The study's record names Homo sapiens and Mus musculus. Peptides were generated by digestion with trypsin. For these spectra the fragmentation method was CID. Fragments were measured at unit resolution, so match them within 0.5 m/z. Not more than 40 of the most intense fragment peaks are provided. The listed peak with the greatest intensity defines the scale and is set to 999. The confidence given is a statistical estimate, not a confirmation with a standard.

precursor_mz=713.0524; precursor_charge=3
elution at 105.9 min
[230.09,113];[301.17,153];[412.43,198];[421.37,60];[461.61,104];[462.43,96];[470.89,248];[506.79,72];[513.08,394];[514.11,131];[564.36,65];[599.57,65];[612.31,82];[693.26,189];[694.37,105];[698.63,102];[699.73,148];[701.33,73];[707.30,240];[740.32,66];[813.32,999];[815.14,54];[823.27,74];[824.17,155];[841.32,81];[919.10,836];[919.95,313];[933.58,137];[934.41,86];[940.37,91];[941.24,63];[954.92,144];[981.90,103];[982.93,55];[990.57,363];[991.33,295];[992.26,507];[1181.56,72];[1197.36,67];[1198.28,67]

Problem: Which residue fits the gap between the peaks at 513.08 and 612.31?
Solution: The peaks are 99.23 apart, matching valine (V) with residue mass 99.07.

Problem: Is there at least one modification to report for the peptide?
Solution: Yes - a TMT 6/10/11-plex tag on the N-terminus.

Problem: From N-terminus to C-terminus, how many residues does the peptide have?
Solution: 18 amino acid residues.

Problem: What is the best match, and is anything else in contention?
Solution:
#1 [+229.1629]-APDVQTVAGEVMGPQRPR: 99%

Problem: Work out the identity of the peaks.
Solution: [(699.73, "y13^2"), (813.32, "y15^2 +VQ"), (919.10, "y17^2 +PD"), (301.17, "b1 +[+229.1629]-A"), (513.08, "b3 +PD"), (612.31, "b4 +V"), (740.32, "b5 +Q"), (933.58, "b16^2"), (981.90, "b17^2 +P"), (693.26, "y6-NH3"), (470.89, "y8^2 or b7^2"), (824.17, "b6-NH3 or y7-NH3"), (841.32, "y7 or b6"), (940.37, "y8 or b7"), (707.30, "p-H2O^3"), (514.11, "b3 iso1"), (694.37, "y6-NH3 iso1")]

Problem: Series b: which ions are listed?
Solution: b1, b3, b4, b5, b16 and b17.

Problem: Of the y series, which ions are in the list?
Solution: y13, y15 and y17.